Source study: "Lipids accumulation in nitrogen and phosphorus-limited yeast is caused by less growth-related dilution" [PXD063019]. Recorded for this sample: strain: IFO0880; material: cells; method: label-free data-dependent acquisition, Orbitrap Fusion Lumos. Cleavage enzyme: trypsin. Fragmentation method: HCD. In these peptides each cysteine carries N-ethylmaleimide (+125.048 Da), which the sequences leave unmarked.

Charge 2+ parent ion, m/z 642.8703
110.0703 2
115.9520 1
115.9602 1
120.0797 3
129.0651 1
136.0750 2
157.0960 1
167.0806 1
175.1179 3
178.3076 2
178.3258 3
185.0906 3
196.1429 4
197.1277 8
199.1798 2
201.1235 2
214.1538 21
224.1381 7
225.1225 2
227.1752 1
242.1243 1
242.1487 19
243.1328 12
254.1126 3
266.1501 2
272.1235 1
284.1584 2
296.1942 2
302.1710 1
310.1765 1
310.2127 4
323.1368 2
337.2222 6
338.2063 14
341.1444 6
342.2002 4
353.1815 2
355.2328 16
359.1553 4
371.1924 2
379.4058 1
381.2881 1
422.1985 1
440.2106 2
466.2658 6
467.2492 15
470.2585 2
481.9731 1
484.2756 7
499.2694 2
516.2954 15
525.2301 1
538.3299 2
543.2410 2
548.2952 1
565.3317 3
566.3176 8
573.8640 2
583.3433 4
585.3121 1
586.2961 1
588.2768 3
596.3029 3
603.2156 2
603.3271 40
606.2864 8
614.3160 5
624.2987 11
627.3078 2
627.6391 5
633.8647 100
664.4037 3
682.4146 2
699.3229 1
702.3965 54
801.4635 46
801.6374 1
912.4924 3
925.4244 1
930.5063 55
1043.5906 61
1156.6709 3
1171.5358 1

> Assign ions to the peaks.
175.1179 y1 +R
516.2954 y4 +PLM
603.3271 y5 +S
302.1710 y5^2
702.3965 y6 +V
801.4635 y7 +V
930.5063 y8 +E
1043.5906 y9 +L
1156.6709 y10 +L
242.1487 b2 +QL
355.2328 b3 +L
484.2756 b4 +E
583.3433 b5 +V
682.4146 b6 +V
499.2694 y4-17
585.3121 y5-18
586.2961 y5-17
912.4924 y8-18
224.1381 b2-18
225.1225 b2-17
337.2222 b3-18
338.2063 b3-17
466.2658 b4-18
467.2492 b4-17
565.3317 b5-18
566.3176 b5-17
664.4037 b6-18
214.1538 a2
633.8647 precursor-18^2
157.0960 internal-SP-28
167.0806 internal-SP-18
185.0906 internal-SP
199.1798 internal-LL-28
227.1752 internal-LL
243.1328 internal-LE
266.1501 internal-VSP-18
284.1584 internal-VSP
342.2002 internal-LEV

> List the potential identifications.
QLLEVVSPLMR, probability 0.99

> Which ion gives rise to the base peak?
mz=633.8647; ion=precursor-18^2; description=the whole peptide after loss of water